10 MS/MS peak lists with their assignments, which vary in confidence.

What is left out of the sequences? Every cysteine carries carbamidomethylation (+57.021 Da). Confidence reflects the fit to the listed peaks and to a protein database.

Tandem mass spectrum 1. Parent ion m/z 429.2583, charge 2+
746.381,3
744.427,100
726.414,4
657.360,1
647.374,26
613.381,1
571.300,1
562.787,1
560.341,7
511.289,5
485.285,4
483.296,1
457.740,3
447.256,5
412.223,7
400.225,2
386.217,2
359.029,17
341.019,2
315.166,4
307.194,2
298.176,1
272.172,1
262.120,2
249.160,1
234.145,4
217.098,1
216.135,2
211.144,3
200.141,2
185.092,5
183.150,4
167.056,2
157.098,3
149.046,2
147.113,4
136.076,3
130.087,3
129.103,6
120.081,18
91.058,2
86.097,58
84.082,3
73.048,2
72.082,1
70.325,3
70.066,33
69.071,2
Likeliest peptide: IPSINVSK
Certainty: probable
Next best: -
Fragment annotation: 70.066 P immonium, 72.082 V immonium, 84.082 K-NH3 immonium, 86.097 L/I immonium, 129.103 y1-H2O, 130.087 y1-NH3, 147.113 y1, 157.098 internal PS-CO, 183.150 a2, 185.092 internal PS, 211.144 b2, 216.135 y2-H2O, 234.145 y2, 298.176 b3, 315.166 internal SIN, 412.223 internal PSIN, 447.256 y4, 511.289 internal PSINV, 560.341 y5, 647.374 y6, 726.414 y7-H2O, 744.427 y7

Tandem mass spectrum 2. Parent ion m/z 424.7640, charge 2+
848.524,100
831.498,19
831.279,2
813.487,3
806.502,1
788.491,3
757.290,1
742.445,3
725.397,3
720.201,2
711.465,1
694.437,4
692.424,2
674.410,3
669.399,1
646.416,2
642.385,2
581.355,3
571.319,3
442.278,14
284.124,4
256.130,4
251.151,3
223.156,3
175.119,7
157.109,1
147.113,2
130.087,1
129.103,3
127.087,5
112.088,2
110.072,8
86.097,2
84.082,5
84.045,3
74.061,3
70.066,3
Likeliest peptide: HLRPVAR
Certainty: favoured
Next best: -
Fragment annotation: 70.066 P immonium, 86.097 L/I immonium, 110.072 H immonium, 112.088 R-NH3 immonium, 157.109 y1-H2O, 175.119 y1, 223.156 a2, 251.151 b2, 442.278 y4, 581.355 y5-NH3, 646.416 a6, 674.410 b6, 694.437 y6-NH3, 711.465 y6, 848.524 precursor

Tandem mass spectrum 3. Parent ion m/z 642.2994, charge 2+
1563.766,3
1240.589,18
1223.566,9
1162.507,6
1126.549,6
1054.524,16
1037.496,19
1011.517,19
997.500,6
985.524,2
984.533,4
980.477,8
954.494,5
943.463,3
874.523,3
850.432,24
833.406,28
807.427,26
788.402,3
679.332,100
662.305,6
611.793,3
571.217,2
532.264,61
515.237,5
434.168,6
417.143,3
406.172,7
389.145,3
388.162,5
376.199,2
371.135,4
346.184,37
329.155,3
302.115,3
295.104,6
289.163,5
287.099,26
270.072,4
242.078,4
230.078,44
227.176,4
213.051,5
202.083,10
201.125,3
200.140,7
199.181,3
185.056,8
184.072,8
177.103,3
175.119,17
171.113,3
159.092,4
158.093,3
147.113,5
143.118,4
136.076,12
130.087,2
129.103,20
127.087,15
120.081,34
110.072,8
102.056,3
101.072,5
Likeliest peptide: unknown

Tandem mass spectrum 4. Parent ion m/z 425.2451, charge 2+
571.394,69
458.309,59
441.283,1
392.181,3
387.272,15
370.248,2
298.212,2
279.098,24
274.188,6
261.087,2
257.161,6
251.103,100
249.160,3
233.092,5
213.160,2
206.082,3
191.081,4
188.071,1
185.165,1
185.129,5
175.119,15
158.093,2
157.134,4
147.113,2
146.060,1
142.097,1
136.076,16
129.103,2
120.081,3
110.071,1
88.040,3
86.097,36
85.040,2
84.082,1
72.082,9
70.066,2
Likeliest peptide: DYLALVR
Certainty: probable
Next best: -
Fragment annotation: 72.082 V immonium, 86.097 L/I immonium, 88.040 a1, 136.076 Y immonium, 157.134 internal LA-CO, 158.093 y1-NH3, 175.119 y1, 185.129 internal LA, 185.165 internal LV-CO, 213.160 internal LV, 251.103 a2, 257.161 y2-NH3, 261.087 b2-H2O, 274.188 y2, 279.098 b2, 298.212 internal LAL, 370.248 y3-NH3, 387.272 y3, 392.181 b3, 441.283 y4-NH3, 458.309 y4, 571.394 y5

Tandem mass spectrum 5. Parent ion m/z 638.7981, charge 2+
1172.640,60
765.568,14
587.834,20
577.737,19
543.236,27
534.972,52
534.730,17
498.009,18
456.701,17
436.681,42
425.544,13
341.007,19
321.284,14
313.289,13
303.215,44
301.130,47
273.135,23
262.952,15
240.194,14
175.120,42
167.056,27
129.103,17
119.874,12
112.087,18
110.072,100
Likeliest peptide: none found

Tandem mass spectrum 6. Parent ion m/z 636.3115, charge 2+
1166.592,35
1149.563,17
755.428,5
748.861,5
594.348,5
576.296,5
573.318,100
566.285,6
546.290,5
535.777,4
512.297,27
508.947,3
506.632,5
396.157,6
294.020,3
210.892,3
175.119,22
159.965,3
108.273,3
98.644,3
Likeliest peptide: unidentified

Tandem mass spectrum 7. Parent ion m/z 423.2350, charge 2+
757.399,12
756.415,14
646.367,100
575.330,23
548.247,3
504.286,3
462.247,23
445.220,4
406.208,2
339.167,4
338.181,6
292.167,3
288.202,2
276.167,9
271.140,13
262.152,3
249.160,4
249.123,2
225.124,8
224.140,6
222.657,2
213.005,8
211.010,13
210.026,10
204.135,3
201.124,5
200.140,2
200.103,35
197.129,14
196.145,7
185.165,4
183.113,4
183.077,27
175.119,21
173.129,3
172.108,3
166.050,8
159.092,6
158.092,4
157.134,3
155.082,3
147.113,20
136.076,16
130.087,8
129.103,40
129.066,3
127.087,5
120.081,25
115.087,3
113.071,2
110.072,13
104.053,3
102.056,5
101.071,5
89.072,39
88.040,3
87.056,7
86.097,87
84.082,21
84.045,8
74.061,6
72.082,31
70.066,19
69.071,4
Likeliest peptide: AQALWTR
Certainty: favoured
Next best: -
Fragment annotation: 74.061 T immonium, 84.045 Q-NH3 immonium, 86.097 L/I immonium, 101.071 Q immonium, 158.092 y1-NH3, 159.092 W immonium, 172.108 a2, 175.119 y1, 183.077 b2-NH3, 200.103 b2, 271.140 b3, 276.167 y2, 445.220 y3-NH3, 462.247 y3, 575.330 y4, 646.367 y5, 756.415 y6-H2O, 757.399 y6-NH3

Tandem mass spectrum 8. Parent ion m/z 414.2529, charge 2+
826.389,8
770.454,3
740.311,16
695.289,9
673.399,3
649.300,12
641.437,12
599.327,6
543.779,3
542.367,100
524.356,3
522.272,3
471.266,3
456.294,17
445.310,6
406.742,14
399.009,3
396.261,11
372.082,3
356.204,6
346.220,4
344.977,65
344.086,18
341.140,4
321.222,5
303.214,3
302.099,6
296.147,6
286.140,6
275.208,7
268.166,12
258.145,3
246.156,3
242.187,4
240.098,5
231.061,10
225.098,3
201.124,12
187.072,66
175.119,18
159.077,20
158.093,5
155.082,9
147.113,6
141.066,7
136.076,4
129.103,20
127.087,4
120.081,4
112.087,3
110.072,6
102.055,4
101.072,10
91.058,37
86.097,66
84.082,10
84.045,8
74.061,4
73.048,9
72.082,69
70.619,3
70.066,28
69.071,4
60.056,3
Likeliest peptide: GEVPGLKK
Certainty: uncertain
Next best: -
Fragment annotation: 70.066 P immonium, 72.082 V immonium, 84.045 E-H2O immonium, 84.082 K-NH3 immonium, 86.097 L/I immonium, 102.055 E immonium, 127.087 internal PG-CO, 129.103 y1-H2O, 147.113 y1, 155.082 internal PG, 159.077 a2, 187.072 b2, 242.187 internal LK, 258.145 a3, 268.166 internal PGL, 275.208 y2, 286.140 b3, 321.222 y6^2, 396.261 internal PGLK, 445.310 y4, 542.367 y5, 641.437 y6

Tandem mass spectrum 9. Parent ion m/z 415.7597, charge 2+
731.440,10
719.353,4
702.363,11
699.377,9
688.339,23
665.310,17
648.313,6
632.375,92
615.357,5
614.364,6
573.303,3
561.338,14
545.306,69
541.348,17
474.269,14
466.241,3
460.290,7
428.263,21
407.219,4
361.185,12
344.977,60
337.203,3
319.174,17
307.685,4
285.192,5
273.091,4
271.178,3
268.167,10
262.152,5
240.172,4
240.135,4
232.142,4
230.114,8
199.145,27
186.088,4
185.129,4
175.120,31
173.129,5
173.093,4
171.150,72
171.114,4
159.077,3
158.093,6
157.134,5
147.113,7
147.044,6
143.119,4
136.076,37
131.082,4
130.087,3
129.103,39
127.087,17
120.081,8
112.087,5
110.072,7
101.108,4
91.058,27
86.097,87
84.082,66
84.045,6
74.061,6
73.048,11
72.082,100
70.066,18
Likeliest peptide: VVATATLR
Certainty: favoured
Next best: -
Fragment annotation: 72.082 V immonium, 74.061 T immonium, 86.097 L/I immonium, 112.087 R-NH3 immonium, 143.119 internal VA-CO, 158.093 y1-NH3, 171.114 internal VA, 171.150 a2, 173.093 internal AT, 175.120 y1, 199.145 b2, 271.178 y2-NH3, 307.685 y6-H2O^2, 460.290 y4, 561.338 y5, 614.364 y6-H2O, 632.375 y6, 731.440 y7

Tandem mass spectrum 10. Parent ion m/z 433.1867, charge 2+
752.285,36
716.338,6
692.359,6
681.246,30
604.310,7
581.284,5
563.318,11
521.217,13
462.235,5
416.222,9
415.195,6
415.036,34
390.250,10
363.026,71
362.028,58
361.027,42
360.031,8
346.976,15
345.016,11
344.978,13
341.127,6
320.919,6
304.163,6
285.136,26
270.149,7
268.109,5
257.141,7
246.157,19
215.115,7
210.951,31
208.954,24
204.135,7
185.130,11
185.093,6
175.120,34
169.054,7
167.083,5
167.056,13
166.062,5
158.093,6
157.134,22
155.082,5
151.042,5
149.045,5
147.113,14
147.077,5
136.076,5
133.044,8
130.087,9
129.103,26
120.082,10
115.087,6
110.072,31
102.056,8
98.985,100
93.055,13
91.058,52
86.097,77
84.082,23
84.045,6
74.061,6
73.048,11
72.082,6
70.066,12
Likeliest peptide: IACCDAR
Certainty: favoured
Next best: -
Fragment annotation: 86.097 L/I immonium, 133.044 C(cam) immonium, 157.134 a2, 158.093 y1-NH3, 175.120 y1, 185.130 b2, 246.157 y2, 341.127 y5^2, 521.217 y4, 681.246 y5, 752.285 y6

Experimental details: The sample analysed here came from Enterobacter cloacae. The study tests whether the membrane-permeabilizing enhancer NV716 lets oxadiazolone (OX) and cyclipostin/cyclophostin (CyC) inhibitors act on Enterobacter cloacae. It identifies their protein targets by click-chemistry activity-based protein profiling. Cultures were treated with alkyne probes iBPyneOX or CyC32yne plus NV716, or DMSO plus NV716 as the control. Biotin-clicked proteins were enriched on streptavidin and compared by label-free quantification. Digestion of the proteins employed trypsin. The mass spectrometer was Q Exactive Plus. Fragment m/z values are singly charged equivalents where a charge could be assigned, and as recorded otherwise.